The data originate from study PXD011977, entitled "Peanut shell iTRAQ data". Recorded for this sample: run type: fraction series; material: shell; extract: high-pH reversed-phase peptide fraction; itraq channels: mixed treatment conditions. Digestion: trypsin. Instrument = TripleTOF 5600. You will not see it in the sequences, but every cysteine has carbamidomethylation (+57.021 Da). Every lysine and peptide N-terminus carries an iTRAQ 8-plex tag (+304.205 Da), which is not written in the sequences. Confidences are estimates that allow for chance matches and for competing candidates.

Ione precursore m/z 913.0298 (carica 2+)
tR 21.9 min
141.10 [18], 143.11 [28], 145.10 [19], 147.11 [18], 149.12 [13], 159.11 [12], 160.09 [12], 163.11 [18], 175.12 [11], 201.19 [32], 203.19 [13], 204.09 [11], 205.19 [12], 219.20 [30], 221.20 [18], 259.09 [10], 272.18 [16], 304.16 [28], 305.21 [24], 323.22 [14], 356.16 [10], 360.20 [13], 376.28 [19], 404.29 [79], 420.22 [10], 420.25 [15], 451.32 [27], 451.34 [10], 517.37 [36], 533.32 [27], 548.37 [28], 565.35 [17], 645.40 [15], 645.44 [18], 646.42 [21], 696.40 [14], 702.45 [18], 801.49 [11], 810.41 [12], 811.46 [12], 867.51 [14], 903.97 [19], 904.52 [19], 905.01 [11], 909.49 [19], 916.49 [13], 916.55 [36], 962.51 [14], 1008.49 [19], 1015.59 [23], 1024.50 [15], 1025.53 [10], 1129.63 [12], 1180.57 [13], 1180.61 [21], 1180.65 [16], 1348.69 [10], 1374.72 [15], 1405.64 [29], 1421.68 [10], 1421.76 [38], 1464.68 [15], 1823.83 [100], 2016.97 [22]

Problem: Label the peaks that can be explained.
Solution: y1 = 451.32, y2 = 565.35, y3 = 696.40, y5 = 909.49, y8 = 1180.65, y10 = 1421.76, b1 = 404.29, b2 = 517.37, b4 = 702.45, b6 = 916.55, b7 = 1015.59, b8 = 1129.63, b10 = 1374.72, a1 = 376.28, precursor-NH3(2+) = 904.52, intact tag = 305.21

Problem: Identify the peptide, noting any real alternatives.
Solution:
1. VLQGVDVNMNK, 99%

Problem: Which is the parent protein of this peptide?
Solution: 3-phosphoshikimate 1-carboxyvinyltransferase (Ahy_A02g006334, A0A445E9D3), residues 400 to 410 (other genes whose proteins hold it: 1).

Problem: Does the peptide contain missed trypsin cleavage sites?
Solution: Count: 0.

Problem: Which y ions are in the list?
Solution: y1, y2, y3, y5, y8 and y10.

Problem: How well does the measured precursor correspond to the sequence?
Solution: +3.4 ppm, based on a calculated m/z of 913.0267.